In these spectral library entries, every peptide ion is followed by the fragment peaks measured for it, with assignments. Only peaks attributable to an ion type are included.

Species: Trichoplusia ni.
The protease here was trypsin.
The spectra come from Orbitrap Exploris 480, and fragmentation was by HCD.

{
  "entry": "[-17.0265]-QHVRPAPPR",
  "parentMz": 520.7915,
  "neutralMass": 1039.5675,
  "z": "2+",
  "peak_list": {"157.109": [42, "y1-H2O"], "158.093": [38, "y1-NH3"], "175.120": [496, "y1"], "221.104": [139, "a2"], "249.099": [640, "b2"], "252.639": [34, "b4++"], "255.146": [101, "y2-NH3"], "272.174": [35, "y2"], "320.174": [46, "a3"], "336.684": [390, "b6++"], "348.168": [201, "b3"], "352.200": [276, "y3-NH3"], "369.226": [225, "y3"], "385.211": [55, "b7++"], "396.748": [55, "y7++"], "440.265": [53, "y4"], "476.275": [42, "a4"], "487.244": [374, "b4-NH3"], "504.271": [307, "b4"], "511.790": [83, "precursor-H2O++"], "512.282": [314, "precursor-NH3++"], "537.318": [1000, "y5"], "644.369": [137, "a6"], "655.333": [63, "b6-NH3"], "672.362": [700, "b6"], "676.393": [252, "y6-NH3"], "769.416": [72, "b7"], "775.461": [188, "y7-NH3"], "838.472": [76, "a8"], "866.470": [107, "b8"]}
}
Confidence in the match: 0.99

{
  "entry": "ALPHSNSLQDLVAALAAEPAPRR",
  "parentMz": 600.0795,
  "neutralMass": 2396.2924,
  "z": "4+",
  "peak_list": {"143.083": [38, "internal AA"], "143.119": [40, "internal VA-CO"], "157.135": [242, "a2"], "171.114": [42, "internal VA"], "175.120": [132, "y1"], "185.130": [140, "b2"], "201.125": [68, "internal SL"], "235.121": [78, "internal PH"], "242.152": [41, "internal LQ"], "244.094": [91, "internal QD"], "256.167": [86, "internal AAL"], "298.687": [154, "y5++"], "327.204": [36, "internal AALA"], "398.728": [68, "y7++"], "399.229": [88, "internal DLVA"], "419.243": [34, "b4"], "434.246": [217, "y8++"], "490.789": [253, "y9++"], "523.230": [76, "internal PHSNS"], "526.308": [358, "y10++"], "532.265": [172, "b10++"], "561.826": [1000, "y11++"], "579.338": [110, "y5-NH3"], "596.366": [190, "y5"], "611.361": [663, "y12++"], "636.315": [52, "internal PHSNSL"], "667.904": [166, "y13++"], "689.343": [80, "b7-H2O"], "707.351": [126, "b7"], "725.417": [326, "y6"], "779.418": [51, "y7-NH3"], "780.940": [59, "y15-NH3++"], "781.436": [66, "y15-NH3++ isotope"], "789.445": [205, "y15++"], "796.451": [59, "y7"], "802.427": [58, "b8-H2O"], "820.434": [102, "b8"], "850.462": [44, "y8-NH3"], "867.486": [69, "y8"], "948.502": [33, "b9"], "980.574": [38, "y9"], "990.048": [33, "y19++"], "1051.610": [33, "y10"], "1063.525": [260, "b10"], "1176.610": [92, "b11"]}
}
Confidence in the match: 0.99